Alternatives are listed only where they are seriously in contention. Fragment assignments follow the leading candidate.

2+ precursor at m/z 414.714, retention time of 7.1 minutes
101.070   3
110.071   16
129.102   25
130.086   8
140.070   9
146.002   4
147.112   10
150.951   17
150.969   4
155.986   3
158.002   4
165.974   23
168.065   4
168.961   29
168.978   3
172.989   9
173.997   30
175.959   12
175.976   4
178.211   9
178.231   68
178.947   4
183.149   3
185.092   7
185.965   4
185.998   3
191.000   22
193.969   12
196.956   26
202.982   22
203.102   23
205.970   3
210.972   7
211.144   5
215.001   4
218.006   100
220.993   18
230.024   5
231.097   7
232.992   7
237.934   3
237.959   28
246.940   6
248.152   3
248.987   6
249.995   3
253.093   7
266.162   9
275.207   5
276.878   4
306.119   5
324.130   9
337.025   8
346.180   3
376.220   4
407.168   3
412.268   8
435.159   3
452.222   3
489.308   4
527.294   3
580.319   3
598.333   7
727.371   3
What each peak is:
- 147.11: y1+ +K
- 275.21: y2+ +K
- 412.27: y3+ +H
- 527.29: y4+ +D
- 598.33: y5+ +A
- 727.37: y6+ +E
- 231.10: b2+ +TE
- 129.10: y1-H2O+
- 130.09: y1-NH3+
- 580.32: y5-H2O+
- 203.10: a2+
- 110.07: immonium H
Suggested sequence: TEADHKK, 0.90
Modifications: none
Theoretical neutral mass: 827.4137 Da
Matched intensity: 16%
Backbone bonds with an ion: 6 of 6
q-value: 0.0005
Precursor neutral mass: 827.413 Da
Cleavage: one end was not made by the enzyme
Order not fixed by the main ion series: none

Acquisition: Sample: Arabidopsis thaliana. Experimental condition: strain: Col-0; method: IP-MS, 140 min gradient, Orbitrap. The peptides come from proteins digested with trypsin. Fragmentation was done with HCD.